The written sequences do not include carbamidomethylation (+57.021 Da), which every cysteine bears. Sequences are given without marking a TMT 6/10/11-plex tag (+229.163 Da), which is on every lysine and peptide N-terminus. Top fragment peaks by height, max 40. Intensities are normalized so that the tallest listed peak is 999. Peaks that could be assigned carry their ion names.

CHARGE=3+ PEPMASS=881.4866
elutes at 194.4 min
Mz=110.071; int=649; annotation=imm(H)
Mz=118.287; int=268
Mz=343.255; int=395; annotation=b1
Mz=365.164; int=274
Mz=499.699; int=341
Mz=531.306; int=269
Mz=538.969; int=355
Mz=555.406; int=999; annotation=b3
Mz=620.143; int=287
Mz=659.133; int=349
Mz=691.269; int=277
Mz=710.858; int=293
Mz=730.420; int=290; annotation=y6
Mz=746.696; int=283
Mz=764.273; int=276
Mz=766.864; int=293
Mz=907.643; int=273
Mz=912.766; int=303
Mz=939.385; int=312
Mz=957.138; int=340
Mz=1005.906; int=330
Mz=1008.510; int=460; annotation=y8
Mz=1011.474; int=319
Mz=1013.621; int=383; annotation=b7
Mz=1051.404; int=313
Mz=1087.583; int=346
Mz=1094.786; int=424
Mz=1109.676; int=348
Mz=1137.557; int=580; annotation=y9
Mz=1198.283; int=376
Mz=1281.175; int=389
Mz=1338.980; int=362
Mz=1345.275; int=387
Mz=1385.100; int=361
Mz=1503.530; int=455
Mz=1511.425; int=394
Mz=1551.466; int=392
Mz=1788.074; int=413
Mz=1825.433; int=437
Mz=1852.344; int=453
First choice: LVLPFVDLELHEYDLSIQNR
Estimated confidence: fairly confident
Modifications: only the fixed ones; Elemental formula: C119[13C]4H193N28[15N]O35; Calculated mass: 2641.4318 Da; Intensity explained: 25%; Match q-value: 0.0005; Protein match: isocitrate dehydrogenase (NADP(+)) (MGAL_10B082744, A0A8B6C864); Neutral mass: 2641.438 Da

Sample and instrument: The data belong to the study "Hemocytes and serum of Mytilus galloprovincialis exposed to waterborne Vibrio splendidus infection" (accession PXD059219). Organism: Mytilus galloprovincialis. Sample conditions: run type: fraction series; material: hemocytes; tmt mix: 5 control and 5 Vibrio splendidus infected pools; fraction: high pH fraction 6. Protease used: trypsin. Mass spectrometer used: LTQ Orbitrap Elite.